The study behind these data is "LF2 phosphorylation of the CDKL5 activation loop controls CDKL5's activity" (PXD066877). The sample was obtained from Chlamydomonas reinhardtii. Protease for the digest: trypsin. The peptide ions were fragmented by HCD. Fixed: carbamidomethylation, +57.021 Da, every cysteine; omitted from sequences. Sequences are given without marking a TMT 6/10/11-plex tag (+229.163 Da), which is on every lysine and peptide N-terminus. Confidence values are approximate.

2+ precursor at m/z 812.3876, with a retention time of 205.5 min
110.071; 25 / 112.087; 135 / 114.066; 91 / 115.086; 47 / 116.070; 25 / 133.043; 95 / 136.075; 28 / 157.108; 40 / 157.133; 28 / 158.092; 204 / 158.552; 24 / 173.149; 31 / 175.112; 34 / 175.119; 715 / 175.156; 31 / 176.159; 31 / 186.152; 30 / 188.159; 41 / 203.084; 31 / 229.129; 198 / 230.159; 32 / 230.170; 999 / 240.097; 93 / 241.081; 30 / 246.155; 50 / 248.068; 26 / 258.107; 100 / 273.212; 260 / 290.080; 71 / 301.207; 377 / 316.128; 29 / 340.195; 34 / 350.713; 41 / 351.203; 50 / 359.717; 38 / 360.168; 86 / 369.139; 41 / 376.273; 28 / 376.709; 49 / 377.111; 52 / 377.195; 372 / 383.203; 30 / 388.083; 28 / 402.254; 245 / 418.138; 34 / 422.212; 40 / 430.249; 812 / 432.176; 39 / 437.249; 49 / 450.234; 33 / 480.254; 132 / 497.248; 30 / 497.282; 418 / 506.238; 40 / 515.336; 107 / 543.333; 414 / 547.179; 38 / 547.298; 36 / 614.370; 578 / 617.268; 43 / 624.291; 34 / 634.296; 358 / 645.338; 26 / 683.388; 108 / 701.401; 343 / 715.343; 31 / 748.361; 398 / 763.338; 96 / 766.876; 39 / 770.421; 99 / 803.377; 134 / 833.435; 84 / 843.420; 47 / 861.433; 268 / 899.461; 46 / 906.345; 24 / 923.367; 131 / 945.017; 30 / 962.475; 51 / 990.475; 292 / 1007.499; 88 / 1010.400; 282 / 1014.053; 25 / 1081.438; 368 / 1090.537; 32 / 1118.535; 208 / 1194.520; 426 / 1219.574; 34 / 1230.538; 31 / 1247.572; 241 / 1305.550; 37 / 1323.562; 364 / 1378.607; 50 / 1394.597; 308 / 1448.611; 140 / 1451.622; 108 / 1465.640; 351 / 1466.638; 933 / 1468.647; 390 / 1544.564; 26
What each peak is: immonium R-NH3 = 112.087; immonium C(cam) = 133.043; y1-H2O = 157.108; y1-NH3 = 158.092; y1 = 175.119; internal MA = 203.084; y2-NH3 = 229.129; tag ion = 230.170; internal EQ-H2O = 240.097; y2 = 246.155; internal SC = 248.068; internal EQ = 258.107; a1 = 273.212; internal CE = 290.080; b1 = 301.207; y3-NH3 = 360.168; internal SCE = 377.111; y3 = 377.195; a2 = 402.254; internal CEQ = 418.138; b2 = 430.249; y4 = 506.238; a3 = 515.336; b3 = 543.333; internal CEQE = 547.179; b4 = 614.370; y5-NH3 = 617.268; y5 = 634.296; b5-H2O = 683.388; b5 = 701.401; y6 = 763.338; precursor-H2O++ = 803.377; a6 = 833.435; b6-H2O = 843.420; b6 = 861.433; y7-NH3 = 906.345; y7 = 923.367; a7 = 962.475; b7 = 990.475; y8 = 1010.400; y9 = 1081.438; a8 = 1090.537; b8 = 1118.535; y10 = 1194.520; a9 = 1219.574; b9-NH3 = 1230.538; b9 = 1247.572; y11-H2O = 1305.550; y11 = 1323.562; b10 = 1378.607
Candidate peptides:
#1 AELASCEQEMAR, secure, 99%
Modifications: only the fixed ones | Monoisotopic mass: 1622.7595 Da | Precursor mass error: +0.7 ppm | Share of listed intensity explained: 68% | Cleavages seen: 11 of 11 | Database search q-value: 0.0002 | Precursor neutral mass: 1622.761 Da | Residues the ladder does not order: none